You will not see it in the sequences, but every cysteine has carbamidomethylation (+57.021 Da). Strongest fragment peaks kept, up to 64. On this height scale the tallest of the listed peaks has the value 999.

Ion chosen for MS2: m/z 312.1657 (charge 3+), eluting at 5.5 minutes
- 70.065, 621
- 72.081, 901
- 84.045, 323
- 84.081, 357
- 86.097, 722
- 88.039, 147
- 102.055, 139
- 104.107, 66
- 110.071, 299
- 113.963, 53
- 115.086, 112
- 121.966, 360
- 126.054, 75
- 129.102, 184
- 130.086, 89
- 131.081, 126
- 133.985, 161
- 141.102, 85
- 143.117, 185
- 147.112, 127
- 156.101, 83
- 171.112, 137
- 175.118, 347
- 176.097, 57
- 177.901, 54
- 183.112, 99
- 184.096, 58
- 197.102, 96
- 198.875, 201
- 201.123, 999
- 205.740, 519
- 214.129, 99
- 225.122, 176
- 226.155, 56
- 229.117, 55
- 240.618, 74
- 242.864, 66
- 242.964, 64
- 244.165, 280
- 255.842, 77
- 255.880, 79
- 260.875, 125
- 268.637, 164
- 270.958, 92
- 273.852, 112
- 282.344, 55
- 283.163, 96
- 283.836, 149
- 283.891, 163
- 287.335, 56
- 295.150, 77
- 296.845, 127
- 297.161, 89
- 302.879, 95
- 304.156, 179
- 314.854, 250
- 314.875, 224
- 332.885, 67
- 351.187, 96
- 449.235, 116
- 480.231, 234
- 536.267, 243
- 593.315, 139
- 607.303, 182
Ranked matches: {"DLVASHHR": "98%"}
Molecular formula: C39H63N15O12
Precursor mass error: -3.0 ppm
Cleavages seen: 5 of 7
Protein: Nicotinamide/nicotinic acid mononucleotide adenylyltransferase 3 (Nmnat3, Q99JR6)
Residues: 57-64
Order taken from the database: D1-L2
Explained peaks: y_1 = 175.118, y_3 = 449.235, y_3++ = 225.122, y_4 = 536.267, y_4++ = 268.637, y_5 = 607.303, y_5++ = 304.156, b_2 = 229.117, y_2-NH3 = 295.150, a_1 = 88.039, a_2 = 201.123, imm V = 72.081, imm L/I = 86.097, imm H = 110.071

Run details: Organism of origin: Mus musculus. Sample details: genotype: wild type; treatment: IgG control pull-down. Proteins were proteolysed with trypsin. Fragmentation was carried out by HCD, with Q Exactive as the instrument.